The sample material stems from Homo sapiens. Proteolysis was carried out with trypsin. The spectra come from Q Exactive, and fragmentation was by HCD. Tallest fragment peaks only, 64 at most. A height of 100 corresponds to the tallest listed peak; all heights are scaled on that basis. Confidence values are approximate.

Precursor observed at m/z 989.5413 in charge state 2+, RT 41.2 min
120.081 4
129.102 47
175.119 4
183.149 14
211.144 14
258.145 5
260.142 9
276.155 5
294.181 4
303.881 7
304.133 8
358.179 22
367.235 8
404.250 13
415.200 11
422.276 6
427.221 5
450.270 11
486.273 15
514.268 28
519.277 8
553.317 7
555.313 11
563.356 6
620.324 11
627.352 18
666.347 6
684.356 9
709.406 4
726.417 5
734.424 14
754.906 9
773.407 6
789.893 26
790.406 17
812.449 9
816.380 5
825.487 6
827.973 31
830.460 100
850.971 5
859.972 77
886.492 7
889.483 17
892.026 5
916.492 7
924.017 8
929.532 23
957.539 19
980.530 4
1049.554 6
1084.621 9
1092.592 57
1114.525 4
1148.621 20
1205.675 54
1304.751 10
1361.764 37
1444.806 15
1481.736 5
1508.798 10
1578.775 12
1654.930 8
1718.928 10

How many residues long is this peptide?
A total of 17 residues.

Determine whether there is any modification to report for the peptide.
Yes, the peptide bears oxidation on M5.

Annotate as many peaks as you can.
y2 at 276.155; y3 at 404.250; y4 at 519.277; y5 at 620.324; y7 at 830.460; y8 at 929.532; y9 at 1092.592; y10 at 1205.675; y11 at 1304.751; y12 at 1361.764; y13 at 1508.798; y13^2 at 754.906; y15 at 1718.928; y15^2 at 859.972; y16^2 at 924.017; b2 at 260.142; b7 at 773.407; b8 at 886.492; b9 at 1049.554; b10 at 1148.621; b16^2 at 916.492; y1-18 at 129.102; y2-18 at 258.145; y7-18 at 812.449; y13-64 at 1444.806; y15-64 at 1654.930; y15-64^2 at 827.973; y15-18^2 at 850.971; y16-64^2 at 892.026; b5-64 at 553.317; b7-64 at 709.406; b10-64 at 1084.621; prec-64^2 at 957.539; prec-18^2 at 980.530; int(PL-28) at 183.149; int(PL) at 211.144; int(M(ox)GV) at 304.133; int(PLM(ox)) at 358.179; int(PLM(ox)G) at 415.200; int(PLTD) at 427.221; int(KPLM(ox)) at 486.273; int(PLM(ox)GV) at 514.268; int(PLTDK) at 555.313; int(PLM(ox)GVI) at 627.352; int(PLTDKE) at 684.356

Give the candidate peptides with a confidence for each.
* MKPLM(ox)GVIYVPLTDKEK, confident, 99%

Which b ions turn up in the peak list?
b2, b7, b8, b9, b10 and b16.